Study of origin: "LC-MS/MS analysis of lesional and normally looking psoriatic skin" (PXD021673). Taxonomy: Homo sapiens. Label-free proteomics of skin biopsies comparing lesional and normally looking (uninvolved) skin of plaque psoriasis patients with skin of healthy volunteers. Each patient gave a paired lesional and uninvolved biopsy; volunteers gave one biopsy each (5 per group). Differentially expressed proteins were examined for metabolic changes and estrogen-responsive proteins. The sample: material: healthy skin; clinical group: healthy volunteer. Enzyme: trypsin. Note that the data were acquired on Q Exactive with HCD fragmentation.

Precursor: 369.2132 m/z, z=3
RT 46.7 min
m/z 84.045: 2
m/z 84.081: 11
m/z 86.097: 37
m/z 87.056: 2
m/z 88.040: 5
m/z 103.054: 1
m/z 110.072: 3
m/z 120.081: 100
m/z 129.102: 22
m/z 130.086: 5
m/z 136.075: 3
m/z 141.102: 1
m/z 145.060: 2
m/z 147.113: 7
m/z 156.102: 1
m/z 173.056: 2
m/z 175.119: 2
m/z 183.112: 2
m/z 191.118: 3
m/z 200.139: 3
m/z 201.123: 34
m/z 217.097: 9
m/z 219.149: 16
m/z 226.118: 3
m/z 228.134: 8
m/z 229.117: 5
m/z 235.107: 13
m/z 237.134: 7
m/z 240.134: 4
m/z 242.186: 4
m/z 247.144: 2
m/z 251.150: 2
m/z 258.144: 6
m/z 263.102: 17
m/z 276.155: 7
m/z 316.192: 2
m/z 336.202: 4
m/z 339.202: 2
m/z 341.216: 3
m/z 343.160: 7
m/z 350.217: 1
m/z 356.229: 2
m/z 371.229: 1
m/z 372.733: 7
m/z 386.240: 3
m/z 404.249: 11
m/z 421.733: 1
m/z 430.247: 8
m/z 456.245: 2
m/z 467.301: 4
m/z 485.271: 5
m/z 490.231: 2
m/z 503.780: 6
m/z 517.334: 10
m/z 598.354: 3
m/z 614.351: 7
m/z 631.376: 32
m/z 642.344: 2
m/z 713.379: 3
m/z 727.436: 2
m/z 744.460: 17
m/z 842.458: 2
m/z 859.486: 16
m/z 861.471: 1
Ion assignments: 84.045 imm. E-H2O | 84.081 imm. K-NH3 | 86.097 imm. L/I | 87.056 imm. N | 88.040 imm. D | 120.081 imm. F | 129.102 y1-H2O | 130.086 y1-NH3 | 147.113 y1 | 200.139 internal IN-CO | 201.123 internal DI-CO | 219.149 a2 | 228.134 internal IN | 229.117 internal DI | 235.107 internal FD-CO | 242.186 internal LK | 247.144 b2 | 258.144 y2-H2O | 263.102 internal FD | 276.155 y2 | 316.192 y5²⁺ | 341.216 internal INL | 343.160 internal DIN | 356.229 internal NLK | 371.229 internal LKE | 372.733 y6²⁺ | 386.240 y3-H2O | 404.249 y3 | 421.733 y7-NH3²⁺ | 430.247 y7²⁺ | 456.245 internal DINL | 485.271 internal NLKE | 490.231 internal FDIN | 503.780 y8²⁺ | 517.334 y4 | 614.351 y5-NH3 | 631.376 y5 | 727.436 y6-NH3 | 744.460 y6 | 842.458 y7-NH3 | 859.486 y7
Peptide: VFDINLKEK, probability 99%
Modified residues: none
Formula: C51H84N12O15
Error: -0.1 ppm
Share of listed intensity explained: 87%
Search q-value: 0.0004